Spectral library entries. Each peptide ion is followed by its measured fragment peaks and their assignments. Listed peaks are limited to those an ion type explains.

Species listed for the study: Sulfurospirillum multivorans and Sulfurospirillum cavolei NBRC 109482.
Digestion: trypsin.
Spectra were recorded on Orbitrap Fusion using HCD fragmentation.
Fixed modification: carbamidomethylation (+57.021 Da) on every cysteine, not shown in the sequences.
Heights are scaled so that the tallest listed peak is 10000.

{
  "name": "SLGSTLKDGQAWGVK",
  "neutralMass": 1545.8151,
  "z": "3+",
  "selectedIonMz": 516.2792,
  "moz": [129.102, 130.086, 147.113, 157.097, 159.092, 173.129, 201.124, 228.098, 242.187, 246.109, 246.181, 258.145, 303.203, 359.193, 489.283, 494.765, 551.308, 560.320, 592.827, 601.832, 645.348, 664.854, 673.859, 688.379, 730.401, 745.401, 860.428, 988.524, 1101.607],
  "y": [1716, 413, 961, 256, 321, 10000, 1584, 1254, 279, 499, 232, 220, 766, 197, 518, 662, 330, 345, 142, 347, 407, 626, 3853, 114, 176, 743, 1913, 1035, 188],
  "ann": ["y_1-18", "y_1-17", "y_1", "int. GV", "imm(W)", "a_2", "b_2", "int. GST-18", "int. LK", "int. GST", "y_2", "b_3", "y_3", "int. LGST", "y_4", "y_9^2+", "y_10^2+", "y_5", "y_11-18^2+", "y_11^2+", "y_12^2+", "y_13-18^2+", "y_13^2+", "y_6", "y_14^2+", "y_7", "y_8", "y_9", "y_10"]
}
Conf.: very high

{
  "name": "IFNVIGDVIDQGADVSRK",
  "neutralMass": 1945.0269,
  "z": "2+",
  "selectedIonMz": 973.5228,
  "moz": [120.081, 186.124, 214.119, 233.165, 261.160, 262.118, 327.203, 361.187, 375.203, 385.208, 390.246, 446.276, 457.245, 474.271, 489.315, 559.360, 570.330, 587.356, 604.341, 675.378, 680.348, 732.400, 736.889, 759.405, 786.423, 841.446, 842.448, 843.443, 858.473, 860.459, 916.979, 964.515, 965.015, 971.558, 975.487, 1088.570, 1187.639, 1302.665, 1341.677, 1359.687, 1455.758, 1472.772, 1571.840, 1685.890, 1686.888],
  "y": [807, 1844, 1582, 1722, 2600, 1444, 1079, 1950, 9918, 489, 966, 4156, 378, 7100, 2285, 814, 360, 1448, 881, 324, 689, 1828, 1053, 779, 807, 603, 649, 2096, 966, 4291, 1000, 502, 758, 338, 3421, 3906, 2454, 1829, 714, 10000, 396, 4626, 594, 349, 413],
  "ann": ["imm(F)", "int. NV-28", "int. NV", "a_2", "b_2", "int. FN", "int. NVI", "int. FNV", "b_3", "int. VIGD", "y_3", "a_4", "b_4-17", "b_4", "y_4", "a_5", "b_5-17", "b_5", "y_5", "y_6", "y_13^2+", "y_7", "y_14^2+", "b_7", "y_15^2+", "b_8-17", "y_8-18", "y_16^2+", "b_8", "y_8", "y_17^2+", "prec-18^2+", "prec-17^2+", "b_9", "y_9", "y_10", "y_11", "y_12", "y_13-18", "y_13", "y_14-17", "y_14", "y_15", "y_16", "y_16 isotope"]
}
Conf.: very high